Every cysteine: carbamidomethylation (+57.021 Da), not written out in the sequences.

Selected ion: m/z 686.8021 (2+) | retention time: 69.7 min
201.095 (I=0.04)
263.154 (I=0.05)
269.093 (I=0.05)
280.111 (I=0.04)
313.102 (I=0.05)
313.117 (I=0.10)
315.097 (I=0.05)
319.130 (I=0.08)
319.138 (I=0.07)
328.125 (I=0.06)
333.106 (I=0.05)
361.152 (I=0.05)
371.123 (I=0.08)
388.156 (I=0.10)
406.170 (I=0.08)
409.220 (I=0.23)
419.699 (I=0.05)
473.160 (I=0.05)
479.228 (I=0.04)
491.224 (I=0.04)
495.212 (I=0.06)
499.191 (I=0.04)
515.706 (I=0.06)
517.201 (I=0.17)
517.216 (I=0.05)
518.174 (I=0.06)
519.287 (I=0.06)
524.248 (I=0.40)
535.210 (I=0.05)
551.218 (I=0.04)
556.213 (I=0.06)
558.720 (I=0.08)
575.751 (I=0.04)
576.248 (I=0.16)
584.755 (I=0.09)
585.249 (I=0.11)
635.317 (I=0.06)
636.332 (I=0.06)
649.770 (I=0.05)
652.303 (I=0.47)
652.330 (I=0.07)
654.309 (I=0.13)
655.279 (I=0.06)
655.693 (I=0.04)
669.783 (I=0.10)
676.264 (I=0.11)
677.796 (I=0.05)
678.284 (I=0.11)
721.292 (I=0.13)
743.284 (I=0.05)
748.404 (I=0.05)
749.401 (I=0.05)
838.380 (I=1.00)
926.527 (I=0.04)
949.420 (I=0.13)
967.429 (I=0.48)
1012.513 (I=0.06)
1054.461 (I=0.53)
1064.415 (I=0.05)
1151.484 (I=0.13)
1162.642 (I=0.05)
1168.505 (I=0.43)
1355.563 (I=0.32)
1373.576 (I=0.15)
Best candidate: GFNSEWQDFSR
Reliability: very strong, 99%
Chemical formula: C61H81N17O20
Intensity explained: 63%
Peptide ends: one end was not made by the enzyme
Residues whose order the peaks leave open: G1-F2, F9-R11
Peaks accounted for: b3 319.138 | b4-H2O 388.156 | b4 406.170 | y3 409.220 | y6²⁺ 419.699 | b5-H2O 517.201 | y4 524.248 | b5 535.210 | y9-H2O²⁺ 575.751 | y9-NH3²⁺ 576.248 | y9²⁺ 584.755 | y10-NH3²⁺ 649.770 | y5 652.303 | precursor-H2O²⁺ 677.796 | precursor-NH3²⁺ 678.284 | b6 721.292 | y6 838.380 | y7-H2O 949.420 | y7 967.429 | y8 1054.461 | y9-NH3 1151.484 | y9 1168.505

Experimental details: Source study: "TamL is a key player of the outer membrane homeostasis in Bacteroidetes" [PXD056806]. The analysed material came from Flavobacterium johnsoniae. Recorded for this sample: medium: CYE medium. Proteolysis: trypsin. MS used: timsTOF Pro.